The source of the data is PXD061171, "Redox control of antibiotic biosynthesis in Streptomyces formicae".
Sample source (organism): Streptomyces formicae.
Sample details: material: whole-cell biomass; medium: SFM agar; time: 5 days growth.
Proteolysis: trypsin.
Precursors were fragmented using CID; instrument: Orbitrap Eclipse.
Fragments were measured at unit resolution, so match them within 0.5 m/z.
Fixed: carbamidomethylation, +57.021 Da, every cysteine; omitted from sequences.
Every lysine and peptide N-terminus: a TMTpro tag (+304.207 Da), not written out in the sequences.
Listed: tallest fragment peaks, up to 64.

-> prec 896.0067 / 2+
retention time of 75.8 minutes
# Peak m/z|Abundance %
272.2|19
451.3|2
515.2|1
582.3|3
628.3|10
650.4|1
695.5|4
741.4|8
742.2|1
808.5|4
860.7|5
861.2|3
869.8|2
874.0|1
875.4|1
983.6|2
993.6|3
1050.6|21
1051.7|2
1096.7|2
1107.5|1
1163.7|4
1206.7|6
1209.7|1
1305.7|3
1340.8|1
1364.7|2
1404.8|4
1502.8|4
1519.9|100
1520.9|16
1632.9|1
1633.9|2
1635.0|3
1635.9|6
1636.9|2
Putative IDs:
  GGYILNANVVVDPR, 99%
PTMs: only the fixed ones
Monoisotopic mass: 1790.0011 Da
Mass error: -1.3 ppm
Cleavages seen: 8 of 13
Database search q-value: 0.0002
Organism: Streptomyces formicae
Measured neutral mass: 1789.999 Da
Order not fixed by the main ion series: G1-Y3, N6-A7, N8-V9, P13-R14
Fragment annotation: y2 (272.2), b3 (582.3), b4 (695.5), b5 (808.5), b7 (993.6), b9 (1206.7), b10 (1305.7), b11 (1404.8), b12 (1519.9), b12-NH3 (1502.8), b12 isotope (1520.9)